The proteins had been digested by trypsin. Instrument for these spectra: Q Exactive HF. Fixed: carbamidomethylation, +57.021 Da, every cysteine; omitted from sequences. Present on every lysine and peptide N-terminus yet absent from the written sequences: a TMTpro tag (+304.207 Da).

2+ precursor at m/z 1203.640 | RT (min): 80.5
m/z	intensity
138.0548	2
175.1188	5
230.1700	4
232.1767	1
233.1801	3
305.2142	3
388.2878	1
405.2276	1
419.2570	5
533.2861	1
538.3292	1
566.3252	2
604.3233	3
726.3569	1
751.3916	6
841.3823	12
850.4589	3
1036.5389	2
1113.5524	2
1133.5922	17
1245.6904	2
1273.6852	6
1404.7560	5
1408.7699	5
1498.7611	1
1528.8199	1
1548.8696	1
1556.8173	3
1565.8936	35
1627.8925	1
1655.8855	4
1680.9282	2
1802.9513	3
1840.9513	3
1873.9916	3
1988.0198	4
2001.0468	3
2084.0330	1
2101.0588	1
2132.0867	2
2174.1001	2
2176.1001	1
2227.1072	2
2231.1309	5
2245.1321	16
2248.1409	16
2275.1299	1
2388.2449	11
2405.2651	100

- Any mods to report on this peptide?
  No modification to report.

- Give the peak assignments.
  175.1188 y1; 305.2142 intact tag; 405.2276 y3; 419.2570 b1; 533.2861 y4; 538.3292 a2; 566.3252 b2; 604.3233 y5; 726.3569 b3; 751.3916 y6; 841.3823 b4; 850.4589 y7; 1036.5389 y8; 1133.5922 y9; 1245.6904 a5; 1273.6852 b5; 1528.8199 a7; 1548.8696 y10-NH3; 1556.8173 b7; 1565.8936 y10; 1627.8925 a8; 1655.8855 b8; 1680.9282 y11; 1802.9513 b9; 1840.9513 y12; 1873.9916 b10; 1988.0198 y13

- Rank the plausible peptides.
  NFCDKPWVFAQMVR
Confidence in the match: 0.99

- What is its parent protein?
  Synapsin-1 (Syn1, P09951), residues 221 to 234.

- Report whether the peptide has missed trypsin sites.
  Missed cleavages: none.

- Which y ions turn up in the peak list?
  y1, y3, y4, y5, y6, y7, y8, y9, y10, y11, y12 and y13.